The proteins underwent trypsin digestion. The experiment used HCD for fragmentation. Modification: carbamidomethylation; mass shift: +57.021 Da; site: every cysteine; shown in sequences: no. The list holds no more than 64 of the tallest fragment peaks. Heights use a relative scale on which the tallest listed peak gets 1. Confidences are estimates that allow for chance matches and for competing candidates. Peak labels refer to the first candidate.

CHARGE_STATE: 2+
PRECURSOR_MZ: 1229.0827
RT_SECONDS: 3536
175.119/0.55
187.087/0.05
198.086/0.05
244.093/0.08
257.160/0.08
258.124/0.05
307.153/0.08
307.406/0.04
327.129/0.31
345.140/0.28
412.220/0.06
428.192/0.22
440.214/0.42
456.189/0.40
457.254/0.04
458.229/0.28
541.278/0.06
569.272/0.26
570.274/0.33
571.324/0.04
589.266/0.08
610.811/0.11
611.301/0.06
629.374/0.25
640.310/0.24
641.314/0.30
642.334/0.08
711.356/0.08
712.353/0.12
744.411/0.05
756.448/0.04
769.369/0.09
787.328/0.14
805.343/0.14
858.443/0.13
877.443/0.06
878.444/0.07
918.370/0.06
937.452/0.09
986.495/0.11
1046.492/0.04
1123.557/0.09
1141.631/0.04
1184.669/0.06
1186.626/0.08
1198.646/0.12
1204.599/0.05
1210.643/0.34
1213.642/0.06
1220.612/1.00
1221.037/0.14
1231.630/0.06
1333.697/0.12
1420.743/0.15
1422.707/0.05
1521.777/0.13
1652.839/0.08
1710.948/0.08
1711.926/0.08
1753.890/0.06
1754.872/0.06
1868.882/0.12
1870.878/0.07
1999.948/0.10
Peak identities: 175.12 is y(1) +R; 629.37 is y(5); 744.41 is y(6) +D; 858.44 is y(7) +N; 986.50 is y(8) +Q; 1123.56 is y(9) +H; 1220.61 is y(10) +P; 1333.70 is y(11) +L; 1420.74 is y(12) +S; 1521.78 is y(13) +T; 1652.84 is y(14) +M; 1753.89 is y(15) +T; 877.44 is y(15)(2+); 1868.88 is y(16) +D; 1999.95 is y(17) +M; 244.09 is b(3) +(ac)-SGG; 345.14 is b(4) +T; 458.23 is b(5) +I; 589.27 is b(6) +M; 805.34 is b(8) +DT; 327.13 is b(4)-18; 440.21 is b(5)-18; 787.33 is b(8)-18; 918.37 is b(9)-18
Ranked matches:
  (ac)-SGGTIMDTMTSLPHQNDQNVIR	99%
Elemental formula: C100H165N31O37S2 | Precursor error: +3.4 ppm | Bonds covered: 16 of 21 | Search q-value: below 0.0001 | Neutral mass: 2456.151 Da